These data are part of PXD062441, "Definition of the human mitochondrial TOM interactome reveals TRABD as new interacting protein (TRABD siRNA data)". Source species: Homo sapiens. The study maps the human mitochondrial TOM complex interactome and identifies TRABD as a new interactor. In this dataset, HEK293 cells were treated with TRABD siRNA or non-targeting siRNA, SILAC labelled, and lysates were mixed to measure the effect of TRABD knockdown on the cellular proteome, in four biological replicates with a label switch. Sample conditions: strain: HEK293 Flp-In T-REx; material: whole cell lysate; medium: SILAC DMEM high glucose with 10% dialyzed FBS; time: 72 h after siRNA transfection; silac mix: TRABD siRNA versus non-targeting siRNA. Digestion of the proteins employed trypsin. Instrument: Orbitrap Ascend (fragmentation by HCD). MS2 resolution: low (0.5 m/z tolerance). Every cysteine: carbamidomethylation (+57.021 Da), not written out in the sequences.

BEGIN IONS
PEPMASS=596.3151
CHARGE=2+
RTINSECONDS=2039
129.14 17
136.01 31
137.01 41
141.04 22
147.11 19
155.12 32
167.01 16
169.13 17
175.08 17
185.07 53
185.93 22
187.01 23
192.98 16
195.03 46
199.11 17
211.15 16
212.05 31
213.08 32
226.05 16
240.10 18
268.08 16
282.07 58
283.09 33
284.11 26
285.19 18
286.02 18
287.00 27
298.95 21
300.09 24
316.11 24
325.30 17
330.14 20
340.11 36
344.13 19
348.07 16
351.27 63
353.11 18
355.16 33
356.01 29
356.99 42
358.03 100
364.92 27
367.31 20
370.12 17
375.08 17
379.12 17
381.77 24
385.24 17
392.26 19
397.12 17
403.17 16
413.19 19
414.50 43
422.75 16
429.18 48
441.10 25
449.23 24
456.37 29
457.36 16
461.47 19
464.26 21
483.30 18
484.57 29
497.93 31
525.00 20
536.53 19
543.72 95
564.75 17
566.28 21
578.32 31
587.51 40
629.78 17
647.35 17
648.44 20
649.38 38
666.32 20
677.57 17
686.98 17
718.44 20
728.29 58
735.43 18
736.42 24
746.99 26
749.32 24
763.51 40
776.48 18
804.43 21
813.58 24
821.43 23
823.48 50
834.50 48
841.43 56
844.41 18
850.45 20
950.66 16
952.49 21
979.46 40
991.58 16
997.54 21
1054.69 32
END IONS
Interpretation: HGYAPSDLPVK(+8), very high, 99%
Modified residues: a heavy SILAC label on K11
Formula: C48[13C]6H82N12[15N]2O16
Calculated monoisotopic mass: 1190.6175 Da
Mass error: -1.6 ppm
Share of listed intensity explained: 27%
Bond coverage: 8 of 10
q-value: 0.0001
Protein match: General transcription factor 3C polypeptide 5 (GTF3C5, Q9Y5Q8)
Organism: Homo sapiens
Stretches of unproven order: S6-D7, P9-V10
What each peak is: 136.01: imm Y | 155.12: y1 | 167.01: a2 | 195.03: b2 | 330.14: a3 | 340.11: b3-18 | 351.27: y3 | 358.03: b3 | 429.18: b4 | 464.26: y4 | 587.51: precursor-18^2 | 666.32: y6 | 728.29: b7 | 763.51: y7 | 834.50: y8 | 841.43: b8 | 997.54: y9 | 1054.69: y10